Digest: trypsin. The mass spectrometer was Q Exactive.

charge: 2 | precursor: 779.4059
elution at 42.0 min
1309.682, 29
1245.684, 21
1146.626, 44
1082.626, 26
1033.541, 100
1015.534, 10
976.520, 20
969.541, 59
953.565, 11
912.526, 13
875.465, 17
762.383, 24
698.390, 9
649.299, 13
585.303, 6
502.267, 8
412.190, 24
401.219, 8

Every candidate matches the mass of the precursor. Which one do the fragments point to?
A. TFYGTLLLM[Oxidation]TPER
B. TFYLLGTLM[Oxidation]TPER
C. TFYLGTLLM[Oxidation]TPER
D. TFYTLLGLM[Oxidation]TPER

C, that is, TFYLGTLLM[Oxidation]TPER. Number of matched b and y ions: 8 for A, 8 for B, 10 for C and 7 for D.

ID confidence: 99%
Fragment assignments:
401.22 y3
502.27 y4
649.30 y5
762.38 y6
875.47 y7
976.52 y8
1033.54 y9
1146.63 y10
1309.68 y11
412.19 b3
585.30 y5-CH4SO
698.39 y6-CH4SO
912.53 y8-CH4SO
969.54 y9-CH4SO
1015.53 y9-H2O
1082.63 y10-CH4SO
1245.68 y11-CH4SO